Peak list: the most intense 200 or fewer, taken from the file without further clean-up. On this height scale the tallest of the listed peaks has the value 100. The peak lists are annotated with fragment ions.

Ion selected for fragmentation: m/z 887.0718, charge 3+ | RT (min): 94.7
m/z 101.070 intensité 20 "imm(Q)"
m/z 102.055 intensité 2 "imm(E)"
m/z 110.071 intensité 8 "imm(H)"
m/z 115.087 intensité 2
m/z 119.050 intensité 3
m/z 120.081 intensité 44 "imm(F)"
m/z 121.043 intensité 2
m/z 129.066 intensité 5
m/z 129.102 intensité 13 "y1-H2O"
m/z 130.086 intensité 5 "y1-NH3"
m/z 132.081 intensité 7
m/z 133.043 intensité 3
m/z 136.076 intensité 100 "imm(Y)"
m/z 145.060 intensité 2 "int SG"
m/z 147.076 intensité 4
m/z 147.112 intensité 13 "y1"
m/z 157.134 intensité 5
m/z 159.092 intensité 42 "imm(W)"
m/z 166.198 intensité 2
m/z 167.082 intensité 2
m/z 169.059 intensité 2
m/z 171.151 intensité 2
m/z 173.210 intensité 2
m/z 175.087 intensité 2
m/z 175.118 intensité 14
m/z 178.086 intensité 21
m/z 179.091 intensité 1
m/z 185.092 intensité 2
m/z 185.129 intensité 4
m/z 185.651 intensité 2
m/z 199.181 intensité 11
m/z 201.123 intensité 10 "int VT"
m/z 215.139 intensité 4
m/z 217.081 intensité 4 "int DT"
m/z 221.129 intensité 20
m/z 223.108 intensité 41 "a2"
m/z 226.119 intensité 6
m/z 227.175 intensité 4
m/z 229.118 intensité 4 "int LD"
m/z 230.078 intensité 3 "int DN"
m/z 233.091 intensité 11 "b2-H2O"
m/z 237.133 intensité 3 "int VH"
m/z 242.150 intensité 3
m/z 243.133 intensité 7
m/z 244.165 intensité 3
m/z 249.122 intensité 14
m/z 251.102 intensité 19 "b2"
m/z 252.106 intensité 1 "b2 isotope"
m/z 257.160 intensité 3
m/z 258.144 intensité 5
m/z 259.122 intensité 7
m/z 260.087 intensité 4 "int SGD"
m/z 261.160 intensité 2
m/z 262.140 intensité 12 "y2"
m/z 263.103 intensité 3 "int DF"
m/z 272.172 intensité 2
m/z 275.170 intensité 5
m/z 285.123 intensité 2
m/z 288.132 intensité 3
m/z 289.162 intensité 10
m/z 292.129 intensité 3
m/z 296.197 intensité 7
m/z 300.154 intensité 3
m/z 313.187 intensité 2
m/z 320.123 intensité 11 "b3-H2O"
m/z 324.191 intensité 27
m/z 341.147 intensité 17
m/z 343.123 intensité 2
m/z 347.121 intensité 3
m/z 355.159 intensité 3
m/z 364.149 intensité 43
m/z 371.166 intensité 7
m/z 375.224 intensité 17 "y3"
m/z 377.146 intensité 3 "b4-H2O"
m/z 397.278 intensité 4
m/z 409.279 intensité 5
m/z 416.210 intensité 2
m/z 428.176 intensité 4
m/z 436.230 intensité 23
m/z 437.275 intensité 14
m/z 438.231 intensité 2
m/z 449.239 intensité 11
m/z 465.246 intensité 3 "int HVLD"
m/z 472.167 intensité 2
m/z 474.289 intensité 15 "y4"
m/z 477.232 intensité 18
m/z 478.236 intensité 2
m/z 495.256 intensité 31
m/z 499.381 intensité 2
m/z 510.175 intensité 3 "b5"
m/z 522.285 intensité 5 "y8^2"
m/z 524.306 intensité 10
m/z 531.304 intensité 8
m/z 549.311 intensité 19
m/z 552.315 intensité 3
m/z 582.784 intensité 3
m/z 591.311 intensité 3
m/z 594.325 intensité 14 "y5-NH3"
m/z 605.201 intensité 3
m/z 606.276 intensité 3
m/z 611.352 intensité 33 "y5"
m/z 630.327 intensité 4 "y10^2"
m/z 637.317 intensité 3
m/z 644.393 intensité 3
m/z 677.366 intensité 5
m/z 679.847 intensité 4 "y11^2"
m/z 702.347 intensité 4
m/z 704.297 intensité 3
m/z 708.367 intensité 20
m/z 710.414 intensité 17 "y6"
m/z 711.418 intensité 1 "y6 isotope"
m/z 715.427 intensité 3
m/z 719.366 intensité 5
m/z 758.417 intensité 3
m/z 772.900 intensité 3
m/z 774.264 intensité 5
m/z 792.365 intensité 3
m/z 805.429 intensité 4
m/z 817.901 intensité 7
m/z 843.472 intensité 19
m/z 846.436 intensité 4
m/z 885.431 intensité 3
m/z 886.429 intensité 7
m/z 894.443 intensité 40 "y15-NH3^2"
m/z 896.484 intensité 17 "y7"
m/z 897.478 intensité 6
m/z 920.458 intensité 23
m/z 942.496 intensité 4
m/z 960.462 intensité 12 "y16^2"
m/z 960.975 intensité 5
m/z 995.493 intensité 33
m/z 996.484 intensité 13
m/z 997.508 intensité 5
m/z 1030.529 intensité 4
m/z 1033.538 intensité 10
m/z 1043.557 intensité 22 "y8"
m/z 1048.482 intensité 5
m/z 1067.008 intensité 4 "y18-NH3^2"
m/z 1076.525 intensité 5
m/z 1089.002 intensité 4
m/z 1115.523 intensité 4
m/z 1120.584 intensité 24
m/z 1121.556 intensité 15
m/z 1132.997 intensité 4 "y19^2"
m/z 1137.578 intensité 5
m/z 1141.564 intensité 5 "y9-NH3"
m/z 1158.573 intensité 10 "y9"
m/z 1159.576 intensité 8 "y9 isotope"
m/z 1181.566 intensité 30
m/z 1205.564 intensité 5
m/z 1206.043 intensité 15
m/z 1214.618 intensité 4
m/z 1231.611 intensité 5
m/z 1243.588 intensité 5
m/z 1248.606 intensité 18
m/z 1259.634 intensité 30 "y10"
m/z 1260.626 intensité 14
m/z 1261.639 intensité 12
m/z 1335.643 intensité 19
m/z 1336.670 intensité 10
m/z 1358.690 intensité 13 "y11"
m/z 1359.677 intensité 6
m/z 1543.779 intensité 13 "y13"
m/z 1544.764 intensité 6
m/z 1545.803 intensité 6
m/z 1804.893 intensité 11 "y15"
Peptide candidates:
1. YSSGDTEDNFGQVTDFWVHVLDK - 0.99
Molecular formula: C119H167N29O41
Theoretical neutral mass: 2658.1874 Da
Backbone bonds with an ion: 17 of 22
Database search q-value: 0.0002
Organism: Drosophila melanogaster
Observed mass: 2658.194 Da
Order not fixed by the main ion series: Y1-S2, S3-G4, T6-E7, N9-F10, G11-Q12
Likely interfering peptide: TFDIIEGC(cam)SPQDLWTWNVGYQK (3+), giving b2 249.122, y2 275.170, b3 364.149, y3 438.231, b4 477.232, y4 495.256, y6 708.367, y8 995.493, y9 1181.566

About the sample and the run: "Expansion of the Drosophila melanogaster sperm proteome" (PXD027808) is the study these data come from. Biological source: Drosophila melanogaster. Sample details: strain: w1118; material: sperm from seminal vesicles; time: 7 days old; medium: cornmeal medium. Proteins were cut into peptides with trypsin. These spectra were measured on Q Exactive.